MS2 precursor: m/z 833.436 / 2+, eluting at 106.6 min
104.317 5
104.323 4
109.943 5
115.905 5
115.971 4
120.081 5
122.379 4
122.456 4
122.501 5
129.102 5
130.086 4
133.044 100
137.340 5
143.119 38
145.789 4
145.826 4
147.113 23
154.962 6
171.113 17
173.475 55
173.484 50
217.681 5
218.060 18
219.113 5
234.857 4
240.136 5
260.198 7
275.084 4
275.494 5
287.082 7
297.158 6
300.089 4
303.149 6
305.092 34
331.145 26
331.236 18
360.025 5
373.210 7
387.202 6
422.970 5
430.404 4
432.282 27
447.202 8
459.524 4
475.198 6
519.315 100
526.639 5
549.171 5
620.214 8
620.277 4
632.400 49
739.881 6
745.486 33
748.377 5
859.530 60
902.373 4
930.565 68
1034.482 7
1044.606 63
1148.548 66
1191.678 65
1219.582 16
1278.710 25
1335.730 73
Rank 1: GLC[Carbamidomethyl]GSFNANLISTALK, firm, 99%
Theoretical neutral mass: 1664.8556 Da
Intensity explained: 72%
Backbone bonds with an ion: 14 of 15
Protein: ATP synthase gamma chain (atpG, Q72E03)
Neutral mass: 1664.857 Da
Order not fixed by the main ion series: G1-L2
Marked peaks:
* 120.081 = immonium F
* 129.102 = y1-H2O
* 130.086 = y1-NH3
* 133.044 = immonium C(cam)
* 143.119 = a2
* 147.113 = y1
* 171.113 = b2
* 218.060 = internal-C[Carbamidomethyl]G
* 260.198 = y2
* 287.082 = internal-C[Carbamidomethyl]GS-H2O
* 303.149 = a3
* 305.092 = internal-C[Carbamidomethyl]GS
* 331.145 = b3
* 331.236 = y3
* 373.210 = internal-ISTA
* 432.282 = y4
* 447.202 = a5
* 475.198 = b5
* 519.315 = y5
* 632.400 = y6
* 745.486 = y7
* 859.530 = y8
* 930.565 = y9
* 1034.482 = b10
* 1044.606 = y10
* 1191.678 = y11
* 1278.710 = y12
* 1335.730 = y13

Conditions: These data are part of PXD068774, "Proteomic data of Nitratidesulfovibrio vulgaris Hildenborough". Sample origin: Nitratidesulfovibrio vulgaris str. Hildenborough. Experimental condition: strain: Hildenborough DSM 644; material: whole cell pellet; treatment: no sulfamethoxazole; dose: 0 µM; medium: hydrogen, acetate, sulfate; time: day 31, late stationary phase; extract: tryptic digest of crude extract. Proteolysis: trypsin. For these measurements the instrument was Orbitrap Fusion and fragmentation was done by HCD.